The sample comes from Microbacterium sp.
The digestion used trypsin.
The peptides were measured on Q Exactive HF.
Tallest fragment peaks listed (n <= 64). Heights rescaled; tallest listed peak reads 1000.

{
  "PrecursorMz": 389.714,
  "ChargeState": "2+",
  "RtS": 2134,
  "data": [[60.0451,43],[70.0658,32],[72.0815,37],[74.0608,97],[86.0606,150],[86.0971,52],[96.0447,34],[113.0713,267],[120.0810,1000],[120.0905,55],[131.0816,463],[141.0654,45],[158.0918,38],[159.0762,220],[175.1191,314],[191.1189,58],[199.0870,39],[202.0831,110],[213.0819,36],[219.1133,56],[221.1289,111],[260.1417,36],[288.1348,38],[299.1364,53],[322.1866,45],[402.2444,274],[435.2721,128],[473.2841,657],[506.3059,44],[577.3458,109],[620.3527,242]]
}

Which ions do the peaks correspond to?
175.1191 y1
322.1866 y2
435.2721 y3
506.3059 y4
577.3458 y5
202.0831 b2
158.0918 y1-NH3
60.0451 a1
86.0971 imm. L/I
120.0810 imm. F

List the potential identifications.
SNAALFR (prob. 0.95)

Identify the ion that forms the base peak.
That peak, m/z 120.0810, is imm. F: the immonium ion of phenylalanine.

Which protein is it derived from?
2-amino-3-ketobutyrate coenzyme A ligase (kbl, A0AAD3X5W5, Microbacterium maritypicum), residues 301 to 307; it is shared, with other genes numbering 1.